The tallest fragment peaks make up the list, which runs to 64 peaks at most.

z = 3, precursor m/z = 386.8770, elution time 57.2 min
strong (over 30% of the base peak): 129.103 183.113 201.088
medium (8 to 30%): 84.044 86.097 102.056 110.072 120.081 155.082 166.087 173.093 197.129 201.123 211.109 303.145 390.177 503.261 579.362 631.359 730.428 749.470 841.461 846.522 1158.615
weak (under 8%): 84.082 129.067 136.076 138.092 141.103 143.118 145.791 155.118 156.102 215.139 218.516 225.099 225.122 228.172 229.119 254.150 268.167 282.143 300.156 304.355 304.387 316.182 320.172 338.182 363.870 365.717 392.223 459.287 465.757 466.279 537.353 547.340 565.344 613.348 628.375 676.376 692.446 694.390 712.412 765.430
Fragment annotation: 84.04 = immonium E-H2O; 84.08 = immonium K-NH3; 86.10 = immonium L/I; 102.06 = a1; 110.07 = immonium H; 120.08 = immonium F; 166.09 = y1; 201.12 = a2; 211.11 = b2-H2O; 229.12 = b2; 282.14 = b3-H2O; 300.16 = b3; 303.15 = y2; 316.18 = y5 2+; 320.17 = b6-NH3 2+; 338.18 = internal ISH; 365.72 = y6 2+; 390.18 = y3; 465.76 = y8 2+; 466.28 = internal KISH; 503.26 = y4; 613.35 = y5-H2O; 631.36 = y5; 712.41 = y6-H2O; 730.43 = y6; 841.46 = y7-H2O; 1158.62 = parent
Possible peptides:
#1 EVAEVKISHF (99%)
PTMs: none
Molecular formula: C53H83N13O16
Calculated monoisotopic mass: 1157.6081 Da
Backbone bonds with an ion: 8 of 9
Protein match: Abnormal spindle-like microcephaly-associated protein (ASPM, Q8IZT6)
Species: Homo sapiens
Precursor neutral mass: 1157.609 Da

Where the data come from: Origin (species): Homo sapiens. Recorded for this sample: extract: MHC class I immunoprecipitated peptides. Digestion: none; peptides measured without protease treatment. Note that the instrument was orbitrap.